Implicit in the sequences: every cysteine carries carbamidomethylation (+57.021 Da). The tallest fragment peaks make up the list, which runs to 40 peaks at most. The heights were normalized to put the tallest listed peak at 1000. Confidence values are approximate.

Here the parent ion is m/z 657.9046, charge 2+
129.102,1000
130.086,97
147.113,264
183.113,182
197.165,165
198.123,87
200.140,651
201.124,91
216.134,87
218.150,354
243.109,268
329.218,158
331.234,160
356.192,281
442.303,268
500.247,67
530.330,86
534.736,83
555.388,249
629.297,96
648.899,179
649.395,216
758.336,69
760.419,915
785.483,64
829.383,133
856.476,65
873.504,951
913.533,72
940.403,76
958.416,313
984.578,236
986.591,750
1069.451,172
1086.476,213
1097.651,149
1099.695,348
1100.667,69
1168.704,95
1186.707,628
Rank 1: KSILLTEQALAK
Conf.: 99%
Also possible: nothing close
Molecular formula: C59H107N15O18
Theoretical neutral mass: 1313.7919 Da
Precursor error: +2.1 ppm
Matched intensity: 76%
Source protein: Extracellular glycoprotein lacritin (LACRT, Q9GZZ8)
Taxon: Homo sapiens
Measured neutral mass: 1313.795 Da
Order taken from the database: T6-E7
Peak assignments: 129.102 (y1-H2O+); 130.086 (y1-NH3+); 147.113 (y1+); 198.123 (b2-H2O+); 200.140 (y2-H2O+); 201.124 (y2-NH3+); 216.134 (b2+); 218.150 (y2+); 329.218 (b3+); 331.234 (y3+); 442.303 (b4+); 530.330 (y5+); 555.388 (b5+); 648.899 (precursor-H2O++); 649.395 (precursor-NH3++); 760.419 (y7+); 785.483 (b7+); 856.476 (y8-NH3+); 873.504 (y8+); 913.533 (b8+); 984.578 (b9+); 986.591 (y9+); 1097.651 (b10+); 1168.704 (b11+); 1186.707 (y11+)

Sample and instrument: Sample species: Homo sapiens. The experiment used HCD for fragmentation.